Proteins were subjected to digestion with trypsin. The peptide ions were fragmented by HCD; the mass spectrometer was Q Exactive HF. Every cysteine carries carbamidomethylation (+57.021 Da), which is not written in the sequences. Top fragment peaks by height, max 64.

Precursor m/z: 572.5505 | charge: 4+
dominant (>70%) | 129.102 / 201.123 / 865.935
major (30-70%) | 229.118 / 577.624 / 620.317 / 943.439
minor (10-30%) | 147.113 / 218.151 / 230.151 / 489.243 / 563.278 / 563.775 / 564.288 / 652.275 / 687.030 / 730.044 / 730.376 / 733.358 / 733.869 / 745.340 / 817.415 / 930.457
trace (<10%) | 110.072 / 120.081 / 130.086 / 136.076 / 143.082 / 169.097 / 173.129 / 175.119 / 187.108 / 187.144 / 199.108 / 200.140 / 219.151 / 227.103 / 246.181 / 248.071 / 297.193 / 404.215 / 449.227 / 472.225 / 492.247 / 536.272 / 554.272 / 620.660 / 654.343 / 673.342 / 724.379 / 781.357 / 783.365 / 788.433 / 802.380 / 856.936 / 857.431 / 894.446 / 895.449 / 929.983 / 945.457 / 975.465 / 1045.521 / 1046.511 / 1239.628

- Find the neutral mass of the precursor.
  First m/z − 1.00728, then × 4: 2286.173 Da.

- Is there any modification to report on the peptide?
  Yes - deamidation on N18.

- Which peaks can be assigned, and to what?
  - y(1)-H2O, 129.102
- y(1)-NH3, 130.086
- y(1), 147.113
- internal PA, 169.097
- internal PT, 199.108
- y(2)-H2O, 200.140
- a(2), 201.123
- y(2), 218.151
- internal PE, 227.103
- b(2), 229.118
- internal TK, 230.151
- internal PAK, 297.193
- y(4), 404.215
- y(9)^2+, 472.225
- y(14)^3+, 489.243
- internal PPAPE, 492.247
- y(10)^2+, 536.272
- y(11)-NH3^2+, 563.278
- y(11)-NH3^2+ isotope, 563.775
- y(17)^3+, 577.624
- y(12)^2+, 620.317
- y(20)^3+, 687.030
- y(21)^3+, 730.044
- y(21)^3+ isotope, 730.376
- y(14)^2+, 733.358
- y(7), 745.340
- y(16)^2+, 817.415
- y(17)-H2O^2+, 856.936
- y(17)-NH3^2+, 857.431
- y(17)^2+, 865.935
- y(18)^2+, 929.983
- y(9), 943.439
- y(12), 1239.628

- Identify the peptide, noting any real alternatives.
  VEVTKPPAPEPAKPTPEN(deam)GEAK [probable]

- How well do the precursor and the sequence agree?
  The calculated m/z equals 572.5509; accordingly, the error equals -0.6 ppm.

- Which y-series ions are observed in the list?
  y1, y2, y4, y7, y9, y10, y12, y14, y16, y17, y18, y20 and y21.

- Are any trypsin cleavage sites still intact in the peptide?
  Zero missed sites.